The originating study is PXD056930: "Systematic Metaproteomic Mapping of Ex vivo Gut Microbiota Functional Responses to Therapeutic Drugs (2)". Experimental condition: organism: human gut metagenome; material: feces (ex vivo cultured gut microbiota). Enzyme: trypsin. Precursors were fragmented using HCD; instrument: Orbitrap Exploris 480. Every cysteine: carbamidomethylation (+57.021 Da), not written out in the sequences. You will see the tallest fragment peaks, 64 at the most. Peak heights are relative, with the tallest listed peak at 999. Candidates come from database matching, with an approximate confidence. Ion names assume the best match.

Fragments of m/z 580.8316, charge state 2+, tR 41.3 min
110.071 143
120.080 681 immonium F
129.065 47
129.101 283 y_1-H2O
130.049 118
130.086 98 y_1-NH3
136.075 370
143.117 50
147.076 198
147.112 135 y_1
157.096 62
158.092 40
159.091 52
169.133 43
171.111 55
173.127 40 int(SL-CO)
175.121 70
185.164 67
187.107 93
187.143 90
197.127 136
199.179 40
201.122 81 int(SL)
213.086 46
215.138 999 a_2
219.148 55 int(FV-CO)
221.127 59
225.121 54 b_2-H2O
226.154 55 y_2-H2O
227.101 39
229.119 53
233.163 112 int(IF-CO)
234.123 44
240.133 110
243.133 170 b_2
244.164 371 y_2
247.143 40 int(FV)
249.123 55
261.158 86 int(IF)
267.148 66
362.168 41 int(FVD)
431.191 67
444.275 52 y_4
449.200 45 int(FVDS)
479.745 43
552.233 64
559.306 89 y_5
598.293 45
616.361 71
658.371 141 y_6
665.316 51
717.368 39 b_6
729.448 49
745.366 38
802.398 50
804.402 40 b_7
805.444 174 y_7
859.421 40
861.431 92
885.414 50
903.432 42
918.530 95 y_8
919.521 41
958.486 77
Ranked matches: {"EIIFVDSLPK": 0.99}
Precursor error: -0.2 ppm
Intensity explained: 57%
Cleavages seen: 8 of 9
Observed mass: 1159.649 Da